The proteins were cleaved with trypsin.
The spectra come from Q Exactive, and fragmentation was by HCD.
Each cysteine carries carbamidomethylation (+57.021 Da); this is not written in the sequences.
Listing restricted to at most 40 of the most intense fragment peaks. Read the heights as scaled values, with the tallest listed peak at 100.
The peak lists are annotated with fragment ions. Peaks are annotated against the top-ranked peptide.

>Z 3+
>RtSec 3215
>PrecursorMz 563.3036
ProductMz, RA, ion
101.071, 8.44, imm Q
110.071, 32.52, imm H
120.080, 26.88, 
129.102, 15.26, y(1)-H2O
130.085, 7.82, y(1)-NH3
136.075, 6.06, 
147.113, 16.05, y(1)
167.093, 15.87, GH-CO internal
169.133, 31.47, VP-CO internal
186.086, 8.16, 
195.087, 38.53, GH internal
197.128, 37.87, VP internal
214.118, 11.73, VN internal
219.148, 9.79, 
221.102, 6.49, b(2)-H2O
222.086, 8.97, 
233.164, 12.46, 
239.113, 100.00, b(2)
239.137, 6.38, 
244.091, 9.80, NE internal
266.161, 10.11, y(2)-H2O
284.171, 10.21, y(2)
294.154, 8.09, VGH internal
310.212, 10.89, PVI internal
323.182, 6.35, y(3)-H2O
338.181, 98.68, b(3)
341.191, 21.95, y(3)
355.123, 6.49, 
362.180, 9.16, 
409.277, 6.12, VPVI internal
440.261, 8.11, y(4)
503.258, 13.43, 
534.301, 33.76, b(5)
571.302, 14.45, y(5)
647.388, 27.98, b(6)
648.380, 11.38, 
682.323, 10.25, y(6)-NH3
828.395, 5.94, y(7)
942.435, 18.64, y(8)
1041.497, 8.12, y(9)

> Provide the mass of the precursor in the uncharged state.
Evaluating 3 × (m/z − 1.00728) gives 1686.889 Da.

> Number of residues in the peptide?
Residue count: 15.

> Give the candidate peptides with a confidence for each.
{"THVPVIVNEQMVGHK": 0.99}

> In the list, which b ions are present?
b2, b3, b5 and b6.